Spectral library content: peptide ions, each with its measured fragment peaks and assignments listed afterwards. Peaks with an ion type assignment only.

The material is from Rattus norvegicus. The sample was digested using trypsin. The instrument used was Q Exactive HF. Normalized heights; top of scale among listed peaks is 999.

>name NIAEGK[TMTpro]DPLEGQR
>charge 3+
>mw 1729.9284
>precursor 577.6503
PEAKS
1503.809 (490) <y11>
1432.772 (195) <y10>
1414.760 (41) <y10-H2O>
1303.729 (192) <y9>
1246.707 (29) <y8>
814.403 (81) <y7>
734.401 (109) <int(EGK[TMTpro]D)>
699.379 (999) <y6>
690.411 (44) <int(AEGK[TMTpro])>
682.351 (41) <y6-NH3>
681.368 (18) <y6-H2O>
619.374 (22) <int(EGK[TMTpro])>
605.358 (112) <int(GK[TMTpro]D)>
602.326 (51) <y5>
601.364 (15) <int(EGK[TMTpro]-H2O)>
490.331 (18) <int(GK[TMTpro])>
489.242 (87) <y4>
360.199 (113) <y3>
305.215 (49) <tag ion>
299.171 (66) <b3>
286.151 (15) <y2-NH3>
282.145 (17) <b3-NH3>
228.134 (181) <b2>
211.144 (15) <int(PL)>
211.108 (21) <b2-NH3>
201.087 (31) <int(AE)>
200.139 (682) <a2>
186.087 (14) <int(GQ)>
183.149 (25) <int(PL-CO)>
175.119 (56) <y1>
173.092 (27) <int(AE-CO)>
Estimated confidence: confident, 99%

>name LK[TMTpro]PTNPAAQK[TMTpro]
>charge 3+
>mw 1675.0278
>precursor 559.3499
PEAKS
932.545 (117) <y6>
858.538 (194) <b5>
841.511 (118) <b5-NH3>
818.505 (926) <y5>
721.452 (344) <y4>
650.416 (892) <y3>
579.378 (828) <y2>
562.352 (412) <y2-NH3>
561.369 (68) <y2-H2O>
546.393 (999) <b2>
529.365 (190) <b2-NH3>
518.398 (73) <a2>
451.320 (695) <y1>
313.151 (243) <int(PTN)>
305.214 (837) <tag ion>
295.140 (267) <int(PTN-H2O)>
240.134 (113) <int(PAA)>
Estimated confidence: confident, 99%